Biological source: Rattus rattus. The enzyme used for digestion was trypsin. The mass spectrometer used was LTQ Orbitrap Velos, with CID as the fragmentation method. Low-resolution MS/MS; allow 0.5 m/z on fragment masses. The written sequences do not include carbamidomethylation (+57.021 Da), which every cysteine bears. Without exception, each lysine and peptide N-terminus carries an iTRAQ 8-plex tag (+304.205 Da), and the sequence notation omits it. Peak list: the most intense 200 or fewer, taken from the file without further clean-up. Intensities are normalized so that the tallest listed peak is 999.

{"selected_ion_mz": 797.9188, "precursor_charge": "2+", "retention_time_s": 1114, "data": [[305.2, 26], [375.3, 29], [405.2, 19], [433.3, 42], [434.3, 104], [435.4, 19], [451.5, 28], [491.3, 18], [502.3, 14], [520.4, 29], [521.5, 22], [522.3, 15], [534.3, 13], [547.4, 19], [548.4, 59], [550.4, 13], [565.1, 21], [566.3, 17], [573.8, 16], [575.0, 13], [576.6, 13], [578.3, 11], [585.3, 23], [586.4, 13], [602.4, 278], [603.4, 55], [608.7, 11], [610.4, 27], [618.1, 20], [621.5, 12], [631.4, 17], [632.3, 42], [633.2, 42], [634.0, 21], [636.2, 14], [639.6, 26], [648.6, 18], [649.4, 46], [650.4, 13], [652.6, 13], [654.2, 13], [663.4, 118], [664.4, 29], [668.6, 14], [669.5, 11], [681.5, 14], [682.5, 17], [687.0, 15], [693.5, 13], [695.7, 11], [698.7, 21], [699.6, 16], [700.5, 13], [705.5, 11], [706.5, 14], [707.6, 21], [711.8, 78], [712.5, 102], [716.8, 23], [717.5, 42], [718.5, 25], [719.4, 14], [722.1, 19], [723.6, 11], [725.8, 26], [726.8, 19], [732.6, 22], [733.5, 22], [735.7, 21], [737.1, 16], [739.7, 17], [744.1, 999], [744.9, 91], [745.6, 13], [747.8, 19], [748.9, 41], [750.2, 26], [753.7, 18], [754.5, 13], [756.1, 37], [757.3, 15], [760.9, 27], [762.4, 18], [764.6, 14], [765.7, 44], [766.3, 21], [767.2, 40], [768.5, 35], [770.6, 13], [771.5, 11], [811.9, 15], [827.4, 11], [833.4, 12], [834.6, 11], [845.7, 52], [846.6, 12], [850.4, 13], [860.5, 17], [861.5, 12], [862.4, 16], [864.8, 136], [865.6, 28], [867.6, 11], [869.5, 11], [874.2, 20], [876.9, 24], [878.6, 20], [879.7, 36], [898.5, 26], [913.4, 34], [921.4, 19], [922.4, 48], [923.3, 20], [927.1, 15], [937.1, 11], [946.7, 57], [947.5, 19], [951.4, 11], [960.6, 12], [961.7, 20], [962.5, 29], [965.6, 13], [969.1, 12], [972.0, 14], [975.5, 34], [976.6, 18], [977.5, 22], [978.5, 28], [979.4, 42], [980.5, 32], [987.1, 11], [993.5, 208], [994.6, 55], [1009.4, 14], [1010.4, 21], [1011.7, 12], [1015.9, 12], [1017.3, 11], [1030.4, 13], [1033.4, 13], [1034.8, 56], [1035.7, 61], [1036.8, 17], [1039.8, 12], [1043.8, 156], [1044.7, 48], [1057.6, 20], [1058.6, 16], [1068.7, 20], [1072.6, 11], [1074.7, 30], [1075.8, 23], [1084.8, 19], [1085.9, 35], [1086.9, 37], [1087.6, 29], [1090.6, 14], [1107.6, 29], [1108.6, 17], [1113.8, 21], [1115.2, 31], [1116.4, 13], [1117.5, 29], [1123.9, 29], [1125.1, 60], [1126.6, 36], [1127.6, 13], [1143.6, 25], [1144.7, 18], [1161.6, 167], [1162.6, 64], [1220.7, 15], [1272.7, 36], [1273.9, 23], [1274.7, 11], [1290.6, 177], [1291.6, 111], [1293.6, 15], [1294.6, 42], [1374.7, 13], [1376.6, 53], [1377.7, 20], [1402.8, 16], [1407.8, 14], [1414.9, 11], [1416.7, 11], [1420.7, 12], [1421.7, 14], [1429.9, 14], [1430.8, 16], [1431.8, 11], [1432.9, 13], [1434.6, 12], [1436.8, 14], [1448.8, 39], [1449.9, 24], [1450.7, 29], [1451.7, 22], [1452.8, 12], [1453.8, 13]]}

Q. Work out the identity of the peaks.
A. 375.3 y3 +TVR, 602.4 y5 +NI, 717.5 y6 +D, 1161.6 y10, 434.3 b1 +E, 649.4 b3 +SQ, 993.5 b6 +TQD, 1107.6 b7 +N, 585.3 y5-NH3, 1143.6 y10-H2O, 632.3 b3-NH3, 975.5 b6-H2O, 435.4 b1 13C, 603.4 y5 13C, 650.4 b3 13C, 718.5 y6 13C, 976.6 b6-H2O 13C, 994.6 b6 13C, 1108.6 b7 13C, 1144.7 y10-H2O 13C, 1162.6 y10 13C

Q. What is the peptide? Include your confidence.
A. ESQTQDNITVR [99%]